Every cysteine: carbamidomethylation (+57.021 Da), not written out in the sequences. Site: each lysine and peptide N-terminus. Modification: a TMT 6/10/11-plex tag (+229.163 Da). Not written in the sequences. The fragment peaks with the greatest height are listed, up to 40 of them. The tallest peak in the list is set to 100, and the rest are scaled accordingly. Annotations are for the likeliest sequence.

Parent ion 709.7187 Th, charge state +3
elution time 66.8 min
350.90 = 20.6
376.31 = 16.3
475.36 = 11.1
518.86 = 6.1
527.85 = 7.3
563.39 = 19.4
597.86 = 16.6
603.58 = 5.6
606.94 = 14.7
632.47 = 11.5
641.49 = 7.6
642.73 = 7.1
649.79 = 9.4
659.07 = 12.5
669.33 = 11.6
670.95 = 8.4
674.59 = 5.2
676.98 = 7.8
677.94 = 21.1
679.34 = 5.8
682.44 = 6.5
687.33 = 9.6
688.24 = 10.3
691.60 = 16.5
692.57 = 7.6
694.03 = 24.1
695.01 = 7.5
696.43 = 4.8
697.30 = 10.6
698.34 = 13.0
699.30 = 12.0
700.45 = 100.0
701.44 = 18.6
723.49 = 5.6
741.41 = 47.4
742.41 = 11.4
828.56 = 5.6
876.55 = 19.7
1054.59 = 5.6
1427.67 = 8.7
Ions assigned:
ion	m/z
y1 +K	376.31
y2 +V	475.36
y4 +PQ	700.45
y4^2+	350.90
y5 +Q	828.56
y11^2+	694.03
b5	741.41
b8 +PSE	1054.59
b8^2+	527.85
b9^2+ +A	563.39
b10^2+ +S	606.94
b12 +SQ	1427.67
b15^2+ +PQV	876.55
y4-H2O	682.44
b5-H2O	723.49
b8-H2O^2+	518.86
b10-H2O^2+	597.86
b11-H2O^2+	641.49
y4 isotope	701.44
b5 isotope	742.41
Leading candidate: SSHSLPSEASSQPQVK
Match confidence: almost certain, 99%
Modified residues: only the fixed ones | Calculated monoisotopic mass: 2126.1373 Da | Error: -1.4 ppm | Cleavages seen: 8 of 15 | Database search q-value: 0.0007 | Stretches of unproven order: S1-L5, P6-E8, P13-Q14

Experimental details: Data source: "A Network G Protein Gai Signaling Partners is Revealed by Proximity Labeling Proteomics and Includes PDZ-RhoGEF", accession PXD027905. The sample originates from Homo sapiens. Peptides were generated by digestion with trypsin. MS/MS on Orbitrap Fusion, fragmentation by CID. Fragments were measured at unit resolution, so match them within 0.5 m/z.